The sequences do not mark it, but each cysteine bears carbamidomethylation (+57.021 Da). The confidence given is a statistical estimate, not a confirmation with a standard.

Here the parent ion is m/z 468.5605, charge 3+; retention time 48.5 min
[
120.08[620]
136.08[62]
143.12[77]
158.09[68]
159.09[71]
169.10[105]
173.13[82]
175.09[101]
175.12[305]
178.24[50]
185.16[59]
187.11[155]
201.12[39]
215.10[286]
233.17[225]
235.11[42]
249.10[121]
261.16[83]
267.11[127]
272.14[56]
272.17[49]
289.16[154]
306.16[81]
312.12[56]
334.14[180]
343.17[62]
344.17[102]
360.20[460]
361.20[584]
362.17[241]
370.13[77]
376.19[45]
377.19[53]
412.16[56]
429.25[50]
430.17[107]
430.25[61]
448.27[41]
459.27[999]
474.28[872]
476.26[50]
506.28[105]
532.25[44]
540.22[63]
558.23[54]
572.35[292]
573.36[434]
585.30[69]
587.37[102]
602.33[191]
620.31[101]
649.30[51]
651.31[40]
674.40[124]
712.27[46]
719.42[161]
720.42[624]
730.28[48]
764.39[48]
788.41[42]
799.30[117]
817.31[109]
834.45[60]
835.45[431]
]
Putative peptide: EHYQGDSILWR
Confidence in the match: near certain
PTMs: none
Chemical formula: C63H90N18O19
Mass error: -2.3 ppm
Share of listed intensity explained: 30%
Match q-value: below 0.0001
Order not shown by the fragments: E1-H2, G5-D6
Fragment annotation:
[
120.08[620] ?
136.08[62] imm. Y
143.12[77] ?
158.09[68] y1-NH3
159.09[71] imm. W
169.10[105] ?
173.13[82] ?
175.09[101] ?
175.12[305] y1
178.24[50] ?
185.16[59] ?
187.11[155] ?
201.12[39] ?
215.10[286] ?
233.17[225] ?
235.11[42] ?
249.10[121] b2-H2O
261.16[83] ?
267.11[127] b2
272.14[56] ?
272.17[49] ?
289.16[154] ?
306.16[81] ?
312.12[56] ?
334.14[180] ?
343.17[62] ?
344.17[102] y2-NH3
360.20[460] ?
361.20[584] y2
362.17[241] ?
370.13[77] ?
376.19[45] ?
377.19[53] ?
412.16[56] b3-H2O
429.25[50] ?
430.17[107] b3
430.25[61] ?
448.27[41] ?
459.27[999] ?
474.28[872] y3
476.26[50] ?
506.28[105] ?
532.25[44] ?
540.22[63] b4-H2O
558.23[54] b4
572.35[292] ?
573.36[434] ?
585.30[69] ?
587.37[102] y4
602.33[191] ?
620.31[101] ?
649.30[51] ?
651.31[40] ?
674.40[124] y5
712.27[46] b6-H2O
719.42[161] ?
720.42[624] ?
730.28[48] b6
764.39[48] ?
788.41[42] ?
799.30[117] b7-H2O
817.31[109] b7
834.45[60] ?
835.45[431] ?
]
Looks chimeric with: VDFIVAGGR, 2+, precursor 467.26. Ions: b2 215.10, y3 289.16, y4 360.20, y5 459.27, y6 572.35, y7 719.42, y8 834.45

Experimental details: The material is from Moorella thermoacetica ATCC 39073. Conditions of this sample: strain: ATCC 39073. Peptides were generated by digestion with trypsin. The instrument in this experiment was Orbitrap Fusion Lumos; ions were fragmented by HCD.